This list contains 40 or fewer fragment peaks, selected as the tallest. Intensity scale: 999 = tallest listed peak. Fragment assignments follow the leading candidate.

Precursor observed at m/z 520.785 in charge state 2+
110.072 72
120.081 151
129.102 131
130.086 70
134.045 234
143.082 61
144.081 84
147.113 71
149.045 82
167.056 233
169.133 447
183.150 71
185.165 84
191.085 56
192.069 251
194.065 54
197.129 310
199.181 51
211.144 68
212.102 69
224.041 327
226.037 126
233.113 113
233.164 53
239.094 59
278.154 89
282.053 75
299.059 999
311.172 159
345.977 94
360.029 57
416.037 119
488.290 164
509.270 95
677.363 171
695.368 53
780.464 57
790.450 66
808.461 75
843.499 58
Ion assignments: 134.05 is y1 +D, 233.11 is y2 +V, 197.13 is b2 +VP, 509.27 is b5 +TPN, 695.37 is b7 +VS, 808.46 is b8 +L, 677.36 is b7-H2O, 790.45 is b8-H2O, 169.13 is a2, 780.46 is a8, 311.17 is int PNV
First choice: VPTPNVSLVD, 99%
Elemental formula: C46H77N11O16; Calculated monoisotopic mass: 1039.5550 Da; Share of listed intensity explained: 31%; Cleavages seen: 5 of 9; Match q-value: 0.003; From protein: Glyceraldehyde-3-phosphate dehydrogenase 1 (gapA, P09124); Organism: Bacillus subtilis; Observed mass: 1039.555 Da; Peptide ends: one end was not made by the enzyme; Stretches of unproven order: V1-P2, T3-N5, V6-S7

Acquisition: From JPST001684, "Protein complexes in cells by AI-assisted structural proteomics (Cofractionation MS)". Species: Bacillus subtilis subsp. subtilis str. 168. Conditions of this sample: strain: 168. Enzymatic digestion was performed using trypsin. Acquisition was done on Q Exactive.